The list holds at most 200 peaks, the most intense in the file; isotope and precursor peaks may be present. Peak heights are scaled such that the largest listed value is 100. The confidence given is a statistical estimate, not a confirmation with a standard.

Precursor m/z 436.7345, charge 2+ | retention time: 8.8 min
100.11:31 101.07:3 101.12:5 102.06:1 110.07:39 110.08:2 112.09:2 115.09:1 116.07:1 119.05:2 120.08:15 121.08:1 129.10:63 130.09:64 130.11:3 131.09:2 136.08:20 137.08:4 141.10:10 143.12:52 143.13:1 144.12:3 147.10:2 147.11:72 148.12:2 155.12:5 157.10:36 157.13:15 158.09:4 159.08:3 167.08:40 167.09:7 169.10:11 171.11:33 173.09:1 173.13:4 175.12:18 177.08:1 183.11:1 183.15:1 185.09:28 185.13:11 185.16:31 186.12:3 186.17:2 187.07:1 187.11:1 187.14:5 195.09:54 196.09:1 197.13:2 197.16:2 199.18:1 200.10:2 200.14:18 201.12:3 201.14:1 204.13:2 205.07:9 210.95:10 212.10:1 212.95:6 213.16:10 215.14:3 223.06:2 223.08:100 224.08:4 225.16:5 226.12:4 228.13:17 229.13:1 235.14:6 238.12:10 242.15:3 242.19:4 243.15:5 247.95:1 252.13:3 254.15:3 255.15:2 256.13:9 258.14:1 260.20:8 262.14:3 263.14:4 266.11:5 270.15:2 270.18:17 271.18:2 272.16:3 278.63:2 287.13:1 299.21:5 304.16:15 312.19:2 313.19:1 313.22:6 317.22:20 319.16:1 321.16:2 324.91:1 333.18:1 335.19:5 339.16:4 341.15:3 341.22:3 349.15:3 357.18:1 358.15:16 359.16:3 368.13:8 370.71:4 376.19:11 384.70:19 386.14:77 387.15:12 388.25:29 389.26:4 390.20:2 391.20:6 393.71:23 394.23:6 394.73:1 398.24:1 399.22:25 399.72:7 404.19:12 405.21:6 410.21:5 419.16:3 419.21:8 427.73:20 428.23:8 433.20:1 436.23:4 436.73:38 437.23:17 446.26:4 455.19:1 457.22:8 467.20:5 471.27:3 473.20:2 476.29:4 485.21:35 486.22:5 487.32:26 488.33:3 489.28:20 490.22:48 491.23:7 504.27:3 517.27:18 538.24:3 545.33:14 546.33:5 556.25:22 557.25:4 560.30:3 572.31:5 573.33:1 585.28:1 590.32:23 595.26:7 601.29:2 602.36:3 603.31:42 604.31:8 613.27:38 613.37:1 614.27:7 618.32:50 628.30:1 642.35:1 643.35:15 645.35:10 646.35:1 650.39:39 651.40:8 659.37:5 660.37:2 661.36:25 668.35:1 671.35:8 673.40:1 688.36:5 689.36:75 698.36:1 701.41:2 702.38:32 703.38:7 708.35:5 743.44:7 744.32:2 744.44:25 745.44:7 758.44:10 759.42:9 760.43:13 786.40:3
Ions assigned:
ion	m/z
y1	147.11
y2	260.20
y3	317.22
y4	388.25
y5	487.32
y6	650.39
y7²⁺	394.23
b2	223.08
b3	386.14
b4	485.21
b5	556.25
b5²⁺	278.63
b6	613.27
y1-H2O	129.10
y1-NH3	130.09
y2-H2O	242.19
y3-H2O	299.21
b2-H2O	205.07
b3-H2O	368.13
b4-H2O	467.20
b5-H2O	538.24
b6-H2O	595.26
b7-H2O	708.35
a2	195.09
a3	358.15
a4	457.22
a6	585.28
precursor-H2O²⁺	427.73
precursor²⁺	436.73
int VAG	228.13
int AGL	242.15
int VAGL	341.22
int YVAG	391.20
H immonium	110.07
Y immonium	136.08
y1-H2O iso1	130.11
y1-NH3 iso1	131.09
Y immonium iso1	137.08
y1 iso1	148.12
a2 iso1	196.09
b2 iso1	224.08
int VAG iso1	229.13
b3 iso1	387.15
y4 iso1	389.26
y7²⁺ iso1	394.73
precursor-H2O²⁺ iso1	428.23
precursor²⁺ iso1	437.23
b4 iso1	486.22
y5 iso1	488.33
b5 iso1	557.25
b6 iso1	614.27
Sequences that fit:
1. [Formyl]-GHYVAGLK (prob. 85%)
PTMs: formylation on the N-terminus
Calculated monoisotopic mass: 871.4552 Da
Precursor error: -0.9 ppm
Matched intensity: 43%
Bonds covered: 7 of 7
From protein: Pyruvate dehydrogenase E1 component subunit alpha, mitochondrial (pdhA, Q54C70)
Residues: 237-244
Taxon: Dictyostelium discoideum
Order not shown by the fragments: none

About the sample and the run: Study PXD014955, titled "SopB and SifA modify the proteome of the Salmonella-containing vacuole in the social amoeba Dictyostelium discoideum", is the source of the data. Organisms in this study: Dictyostelium discoideum and Salmonella enterica subsp. enterica serovar Typhimurium str. 14028S. Enzyme used for proteolysis: trypsin. Instrument: Q Exactive (fragmentation by HCD).